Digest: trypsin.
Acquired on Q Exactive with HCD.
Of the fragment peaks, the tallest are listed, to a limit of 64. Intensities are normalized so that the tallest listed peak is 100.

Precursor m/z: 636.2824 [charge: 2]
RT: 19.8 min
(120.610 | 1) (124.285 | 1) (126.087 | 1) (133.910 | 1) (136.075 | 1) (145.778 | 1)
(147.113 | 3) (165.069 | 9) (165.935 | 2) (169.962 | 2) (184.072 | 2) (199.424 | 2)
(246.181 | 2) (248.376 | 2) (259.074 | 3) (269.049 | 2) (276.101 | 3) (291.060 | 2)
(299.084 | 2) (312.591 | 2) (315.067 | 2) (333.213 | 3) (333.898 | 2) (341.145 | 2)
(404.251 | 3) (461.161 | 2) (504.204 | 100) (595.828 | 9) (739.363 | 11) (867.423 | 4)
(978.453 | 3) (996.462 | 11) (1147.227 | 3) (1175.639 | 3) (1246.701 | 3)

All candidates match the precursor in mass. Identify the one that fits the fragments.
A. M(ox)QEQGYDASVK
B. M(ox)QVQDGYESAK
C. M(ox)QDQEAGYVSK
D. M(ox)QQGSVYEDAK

The answer is A, M(ox)QEQGYDASVK. Ion types: b and y; matched: 8 for A, 3 for B, 4 for C and 3 for D.

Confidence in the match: near certain, 99%
Peaks accounted for: 147.113: y1; 246.181: y2; 333.213: y3; 404.251: y4; 739.363: y7; 867.423: y8; 996.462: y9; 276.101: b2; 978.453: y9-H2O; 259.074: b2-NH3; 341.145: b3-CH4SO; 136.075: Imm-Y